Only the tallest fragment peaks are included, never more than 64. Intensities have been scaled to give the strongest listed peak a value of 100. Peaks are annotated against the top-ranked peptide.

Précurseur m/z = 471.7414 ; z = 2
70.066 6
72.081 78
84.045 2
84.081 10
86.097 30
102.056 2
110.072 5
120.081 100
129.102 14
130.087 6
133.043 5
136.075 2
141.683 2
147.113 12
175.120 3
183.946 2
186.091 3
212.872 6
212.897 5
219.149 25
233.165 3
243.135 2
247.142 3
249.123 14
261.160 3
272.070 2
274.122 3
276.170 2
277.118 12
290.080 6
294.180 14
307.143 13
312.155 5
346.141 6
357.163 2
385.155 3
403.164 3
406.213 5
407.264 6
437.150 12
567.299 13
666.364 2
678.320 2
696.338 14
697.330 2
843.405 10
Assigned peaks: 147.113 (y1); 294.180 (y2); 407.264 (y3); 567.299 (y4); 696.338 (y5); 843.405 (y6); 247.142 (b2); 129.102 (y1-H2O); 130.087 (y1-NH3); 276.170 (y2-H2O); 678.320 (y5-H2O); 219.149 (a2); 233.165 (internal LF-CO); 249.123 (internal FE-CO); 261.160 (internal LF); 272.070 (internal EC(+57.02)-H2O); 274.122 (internal C(+57.02)L); 277.118 (internal FE); 290.080 (internal EC(+57.02)); 385.155 (internal EC(+57.02)L-H2O); 403.164 (internal EC(+57.02)L); 437.150 (internal FEC(+57.02)); 72.081 (imm V); 84.045 (imm E-H2O); 84.081 (imm K-NH3); 86.097 (imm L/I); 102.056 (imm E); 120.081 (imm F); 133.043 (imm C(cam))
Shortlist:
#1 VFEC(+57.02)LFK	high
Elemental formula: C45H67N9O11S; Calculated monoisotopic mass: 941.4681 Da; Precursor error: +0.2 ppm; Bond coverage: 6 of 6; Measured neutral mass: 941.468 Da; Order taken from the database: none

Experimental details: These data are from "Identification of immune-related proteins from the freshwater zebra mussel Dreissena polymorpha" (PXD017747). The biological material was derived from Dreissena polymorpha. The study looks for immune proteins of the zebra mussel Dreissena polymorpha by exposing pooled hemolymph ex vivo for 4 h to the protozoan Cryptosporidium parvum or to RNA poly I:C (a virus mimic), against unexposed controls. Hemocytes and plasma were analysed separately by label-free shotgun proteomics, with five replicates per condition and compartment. Protein cleavage by trypsin. The instrument was Q Exactive HF.